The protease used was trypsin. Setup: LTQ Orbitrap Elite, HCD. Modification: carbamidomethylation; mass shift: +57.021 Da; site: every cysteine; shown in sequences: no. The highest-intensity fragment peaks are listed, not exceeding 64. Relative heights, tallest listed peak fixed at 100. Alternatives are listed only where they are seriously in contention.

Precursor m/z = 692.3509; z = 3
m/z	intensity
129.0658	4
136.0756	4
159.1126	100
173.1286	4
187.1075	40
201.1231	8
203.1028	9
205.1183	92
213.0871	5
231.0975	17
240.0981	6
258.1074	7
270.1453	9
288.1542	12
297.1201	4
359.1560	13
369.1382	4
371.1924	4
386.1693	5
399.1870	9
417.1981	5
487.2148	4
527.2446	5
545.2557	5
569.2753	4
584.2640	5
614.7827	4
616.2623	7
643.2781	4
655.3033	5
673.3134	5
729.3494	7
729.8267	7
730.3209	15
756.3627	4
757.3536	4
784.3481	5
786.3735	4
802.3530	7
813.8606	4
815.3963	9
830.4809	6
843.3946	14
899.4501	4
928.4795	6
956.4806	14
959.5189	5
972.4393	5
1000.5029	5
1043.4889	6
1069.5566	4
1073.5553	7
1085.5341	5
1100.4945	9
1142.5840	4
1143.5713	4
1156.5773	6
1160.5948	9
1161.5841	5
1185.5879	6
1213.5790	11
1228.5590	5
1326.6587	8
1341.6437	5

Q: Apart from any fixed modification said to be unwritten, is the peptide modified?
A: No modification to report.

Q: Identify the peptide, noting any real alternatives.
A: SVTEQGAELSNEERNLLSV (0.90)

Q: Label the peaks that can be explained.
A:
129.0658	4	int. GA
136.0756	4	none
159.1126	100	a2
173.1286	4	int. VT-CO
187.1075	40	b2
201.1231	8	int. VT
203.1028	9	int. TE-CO
205.1183	92	y2
213.0871	5	int. TE-H2O
231.0975	17	int. TE
240.0981	6	int. EQ-H2O
258.1074	7	int. EQ
270.1453	9	b3-H2O
288.1542	12	b3
297.1201	4	none
359.1560	13	int. TEQ
369.1382	4	none
371.1924	4	int. GAEL
386.1693	5	int. EQGA
399.1870	9	b4-H2O
417.1981	5	b4
487.2148	4	none
527.2446	5	b5-H2O
545.2557	5	b5
569.2753	4	none
584.2640	5	b6-H2O
614.7827	4	none
616.2623	7	none
643.2781	4	none
655.3033	5	b7-H2O
673.3134	5	b7
729.3494	7	none
729.8267	7	none
730.3209	15	none
756.3627	4	none
757.3536	4	none
784.3481	5	b8-H2O
786.3735	4	none
802.3530	7	b8
813.8606	4	b15-H2O²⁺
815.3963	9	none
830.4809	6	y7
843.3946	14	none
899.4501	4	none
928.4795	6	none
956.4806	14	none
959.5189	5	y8
972.4393	5	none
1000.5029	5	none
1043.4889	6	none
1069.5566	4	none
1073.5553	7	y9
1085.5341	5	none
1100.4945	9	none
1142.5840	4	y10-H2O
1143.5713	4	y10-NH3
1156.5773	6	none
1160.5948	9	y10
1161.5841	5	none
1185.5879	6	none
1213.5790	11	none
1228.5590	5	none
1326.6587	8	none
1341.6437	5	none